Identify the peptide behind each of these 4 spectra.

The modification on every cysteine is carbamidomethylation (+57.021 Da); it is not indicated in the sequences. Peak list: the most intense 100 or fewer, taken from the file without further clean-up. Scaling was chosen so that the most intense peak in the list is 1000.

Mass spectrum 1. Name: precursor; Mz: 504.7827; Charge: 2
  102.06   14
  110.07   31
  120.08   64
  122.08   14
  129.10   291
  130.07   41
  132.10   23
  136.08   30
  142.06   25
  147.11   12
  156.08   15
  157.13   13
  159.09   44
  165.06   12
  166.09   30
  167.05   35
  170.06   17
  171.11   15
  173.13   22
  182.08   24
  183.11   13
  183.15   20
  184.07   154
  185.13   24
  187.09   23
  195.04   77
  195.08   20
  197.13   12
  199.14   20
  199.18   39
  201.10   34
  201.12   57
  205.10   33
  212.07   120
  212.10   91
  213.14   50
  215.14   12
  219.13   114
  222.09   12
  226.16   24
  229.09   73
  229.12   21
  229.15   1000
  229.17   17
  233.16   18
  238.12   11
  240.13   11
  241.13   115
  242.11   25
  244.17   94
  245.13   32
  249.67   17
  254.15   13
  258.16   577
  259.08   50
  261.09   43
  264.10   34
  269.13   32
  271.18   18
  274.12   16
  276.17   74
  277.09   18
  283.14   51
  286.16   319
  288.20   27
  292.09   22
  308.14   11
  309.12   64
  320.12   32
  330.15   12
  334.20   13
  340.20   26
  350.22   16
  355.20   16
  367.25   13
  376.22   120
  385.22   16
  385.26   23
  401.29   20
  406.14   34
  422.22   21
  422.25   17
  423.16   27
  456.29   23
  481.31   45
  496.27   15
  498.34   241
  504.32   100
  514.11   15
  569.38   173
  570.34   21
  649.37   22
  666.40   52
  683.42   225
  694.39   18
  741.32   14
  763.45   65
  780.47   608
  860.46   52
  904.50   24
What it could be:
1) NNPNAPIRL (very strong)
Mods: none
Elemental formula: C43H73N15O13
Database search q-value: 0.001
Residues whose order the peaks leave open: none
Peak labels: y1 (132.10), a2 (201.10), b2-NH3 (212.07), b2 (229.09), y4++ (249.67), y2-NH3 (271.18), int PNA (283.14), y2 (288.20), b3-H2O (308.14), b3-NH3 (309.12), int PIR (367.25), y3 (401.29), b4-NH3 (423.16), y4-NH3 (481.31), precursor-NH3++ (496.27), y4 (498.34), y5 (569.38), y6-NH3 (666.40), y6 (683.42), y7-NH3 (763.45), y7 (780.47)

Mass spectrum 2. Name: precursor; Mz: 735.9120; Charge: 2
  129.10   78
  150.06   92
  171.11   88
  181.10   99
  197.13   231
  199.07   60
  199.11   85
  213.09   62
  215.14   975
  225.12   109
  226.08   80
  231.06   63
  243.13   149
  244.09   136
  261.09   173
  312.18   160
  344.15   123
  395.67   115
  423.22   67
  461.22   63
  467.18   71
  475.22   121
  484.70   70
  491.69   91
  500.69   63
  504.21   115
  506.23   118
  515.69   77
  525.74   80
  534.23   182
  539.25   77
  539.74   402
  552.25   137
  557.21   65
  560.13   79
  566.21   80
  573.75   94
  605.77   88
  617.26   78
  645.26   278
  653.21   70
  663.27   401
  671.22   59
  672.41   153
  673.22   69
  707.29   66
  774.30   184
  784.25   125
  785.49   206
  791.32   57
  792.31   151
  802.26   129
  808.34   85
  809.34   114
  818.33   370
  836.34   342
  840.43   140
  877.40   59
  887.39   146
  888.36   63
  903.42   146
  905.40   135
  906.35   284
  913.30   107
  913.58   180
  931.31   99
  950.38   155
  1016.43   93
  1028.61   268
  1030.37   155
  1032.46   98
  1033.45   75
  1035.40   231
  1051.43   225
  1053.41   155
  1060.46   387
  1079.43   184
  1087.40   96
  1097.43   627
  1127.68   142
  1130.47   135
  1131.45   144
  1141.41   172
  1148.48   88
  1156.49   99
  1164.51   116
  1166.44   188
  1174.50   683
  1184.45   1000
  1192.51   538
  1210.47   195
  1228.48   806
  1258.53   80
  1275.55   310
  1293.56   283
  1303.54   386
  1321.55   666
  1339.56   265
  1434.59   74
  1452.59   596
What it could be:
1) DDIVDKLVERGVL (strong)
Mods: none
Elemental formula: C64H111N17O22
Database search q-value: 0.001
Residues whose order the peaks leave open: V8-L13
Peak labels: b2 (231.06), b3 (344.15), y6 (672.41), y7 (785.49), y8 (913.58), y9 (1028.61), y10 (1127.68)

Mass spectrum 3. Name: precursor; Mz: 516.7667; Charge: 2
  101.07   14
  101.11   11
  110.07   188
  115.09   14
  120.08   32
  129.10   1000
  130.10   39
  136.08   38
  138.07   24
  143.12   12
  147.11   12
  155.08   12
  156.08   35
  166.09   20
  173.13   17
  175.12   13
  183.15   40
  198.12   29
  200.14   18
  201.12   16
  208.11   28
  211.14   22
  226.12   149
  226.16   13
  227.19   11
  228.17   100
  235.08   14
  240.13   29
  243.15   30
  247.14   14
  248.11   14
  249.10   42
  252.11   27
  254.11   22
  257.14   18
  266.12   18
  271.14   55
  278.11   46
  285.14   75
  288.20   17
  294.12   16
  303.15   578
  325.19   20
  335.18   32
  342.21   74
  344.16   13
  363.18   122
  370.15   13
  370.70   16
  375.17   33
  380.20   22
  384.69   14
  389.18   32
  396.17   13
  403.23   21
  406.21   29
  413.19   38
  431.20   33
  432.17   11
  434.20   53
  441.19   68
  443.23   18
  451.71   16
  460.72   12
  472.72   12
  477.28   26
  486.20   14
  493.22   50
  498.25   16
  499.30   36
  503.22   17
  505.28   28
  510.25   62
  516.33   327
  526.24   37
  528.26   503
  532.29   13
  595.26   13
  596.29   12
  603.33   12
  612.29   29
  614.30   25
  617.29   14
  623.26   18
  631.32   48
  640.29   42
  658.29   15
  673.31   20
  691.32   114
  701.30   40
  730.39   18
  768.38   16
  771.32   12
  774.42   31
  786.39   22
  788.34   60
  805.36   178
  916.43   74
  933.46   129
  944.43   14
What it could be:
1) VKNYPQHF (very strong)
Mods: none
Elemental formula: C49H69N13O12
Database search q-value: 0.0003
Residues whose order the peaks leave open: none
Peak labels: imm. Q (101.07), imm. K (101.11), imm. H (110.07), imm. F (120.08), imm. Y (136.08), y1 (166.09), int PQ-CO (198.12), b2-NH3 (211.14), int PQ (226.12), b2 (228.17), int KN (243.15), int QH (266.12), int NY (278.11), y2-H2O (285.14), y2 (303.15), b3-NH3 (325.19), b3 (342.21), int PQH (363.18), int NYP (375.17), int YPQ (389.18), int KNY (406.21), y3-H2O (413.19), y3 (431.20), a4 (477.28), int NYPQ (503.22), b4 (505.28), y4-H2O (510.25), int YPQH (526.24), y4 (528.26), y5 (691.32), b6 (730.39), y6-NH3 (788.34), y6 (805.36), y7-NH3 (916.43), y7 (933.46)

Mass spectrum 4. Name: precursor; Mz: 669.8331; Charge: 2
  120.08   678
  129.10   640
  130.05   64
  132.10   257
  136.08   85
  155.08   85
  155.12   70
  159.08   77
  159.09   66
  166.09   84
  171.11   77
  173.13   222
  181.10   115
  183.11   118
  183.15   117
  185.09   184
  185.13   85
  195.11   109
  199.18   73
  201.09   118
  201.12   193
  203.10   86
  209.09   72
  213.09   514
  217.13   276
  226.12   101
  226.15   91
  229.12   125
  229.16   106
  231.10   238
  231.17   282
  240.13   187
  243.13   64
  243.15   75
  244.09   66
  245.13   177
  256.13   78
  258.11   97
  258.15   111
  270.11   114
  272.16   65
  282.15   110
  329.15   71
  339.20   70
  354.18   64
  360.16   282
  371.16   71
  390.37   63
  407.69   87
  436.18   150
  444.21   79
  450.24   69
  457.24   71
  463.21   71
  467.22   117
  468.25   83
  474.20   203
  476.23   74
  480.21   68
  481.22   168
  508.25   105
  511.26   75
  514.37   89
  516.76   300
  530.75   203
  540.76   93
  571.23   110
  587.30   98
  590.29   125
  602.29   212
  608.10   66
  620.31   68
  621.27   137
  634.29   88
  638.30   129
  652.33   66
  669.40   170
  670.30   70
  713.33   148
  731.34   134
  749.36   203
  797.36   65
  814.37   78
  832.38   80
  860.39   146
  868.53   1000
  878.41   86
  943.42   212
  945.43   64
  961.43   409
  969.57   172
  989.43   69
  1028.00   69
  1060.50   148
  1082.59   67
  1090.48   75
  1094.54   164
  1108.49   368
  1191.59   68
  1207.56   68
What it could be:
1) FPDFNKETEVL (very strong)
Mods: none
Elemental formula: C62H91N13O20
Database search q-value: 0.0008
Residues whose order the peaks leave open: F4-N5, T8-E9
Peak labels: imm. F (120.08), y1 (132.10), a2 (217.13), y2 (231.17), b2 (245.13), b3 (360.16), int PDFN (474.20), b8-H2O++ (481.22), int PDFNK (602.29), b5 (621.27), int PDFNKE (731.34), b6 (749.36), b7-H2O (860.39), b7 (878.41), b9-H2O (1090.48), y9 (1094.54), b9 (1108.49), y10 (1191.59), b10 (1207.56)

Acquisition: Sample: Caenorhabditis elegans. The protease used was chymotrypsin.